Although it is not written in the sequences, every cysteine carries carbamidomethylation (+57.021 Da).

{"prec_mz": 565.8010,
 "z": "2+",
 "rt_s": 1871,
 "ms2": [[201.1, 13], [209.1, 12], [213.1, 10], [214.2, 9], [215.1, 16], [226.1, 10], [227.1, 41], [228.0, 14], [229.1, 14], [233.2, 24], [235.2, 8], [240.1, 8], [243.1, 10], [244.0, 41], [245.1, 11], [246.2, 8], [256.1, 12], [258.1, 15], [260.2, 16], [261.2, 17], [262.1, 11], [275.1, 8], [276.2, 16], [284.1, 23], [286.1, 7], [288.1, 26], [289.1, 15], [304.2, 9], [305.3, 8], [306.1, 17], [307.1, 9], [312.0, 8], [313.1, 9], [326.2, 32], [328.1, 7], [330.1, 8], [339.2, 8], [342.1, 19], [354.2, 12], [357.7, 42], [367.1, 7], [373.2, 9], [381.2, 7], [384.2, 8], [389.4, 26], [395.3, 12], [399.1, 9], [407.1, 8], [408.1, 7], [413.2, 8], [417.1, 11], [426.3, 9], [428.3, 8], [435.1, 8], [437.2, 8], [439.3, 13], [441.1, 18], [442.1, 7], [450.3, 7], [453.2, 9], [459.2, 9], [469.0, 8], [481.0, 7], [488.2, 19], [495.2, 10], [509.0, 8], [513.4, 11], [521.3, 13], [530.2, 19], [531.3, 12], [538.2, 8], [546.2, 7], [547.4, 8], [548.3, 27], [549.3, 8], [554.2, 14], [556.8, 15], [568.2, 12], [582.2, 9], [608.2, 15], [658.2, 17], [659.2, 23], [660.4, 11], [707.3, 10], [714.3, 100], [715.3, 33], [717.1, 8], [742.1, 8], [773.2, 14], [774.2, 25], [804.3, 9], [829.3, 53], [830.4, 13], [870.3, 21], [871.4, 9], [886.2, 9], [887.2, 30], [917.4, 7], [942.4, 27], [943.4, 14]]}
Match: STIDPEVIEK (99%)
Theoretical neutral mass: 1129.5867 Da
Precursor mass error: +0.7 ppm
Share of listed intensity explained: 26%
Backbone bonds with an ion: 5 of 9
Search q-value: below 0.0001
From protein: Uncharacterized protein YezD (yezD, O31538)
Position in protein: 5-14
Observed mass: 1129.587 Da
Fragment assignments: 276.2 y2+; 488.2 y4+; 714.3 y6+; 357.7 y6++; 829.3 y7+; 942.4 y8+; 417.1 b4+; 258.1 y2-H2O+; 284.1 b3-H2O+; 399.1 b4-H2O+; 556.8 prec-H2O++; 715.3 y6+ iso1; 830.4 y7+ iso1; 943.4 y8+ iso1

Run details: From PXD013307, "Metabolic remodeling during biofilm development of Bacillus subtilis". Origin (species): Bacillus subtilis subsp. subtilis NCIB 3610 = ATCC 6051 = DSM 10. The sample: strain: NCIB 3610; material: pellicle biofilm cells; time: 28 h. Peptides were generated by digestion with trypsin. Fragmentation was done with HCD. Fragments were measured at unit resolution, so match them within 0.5 m/z.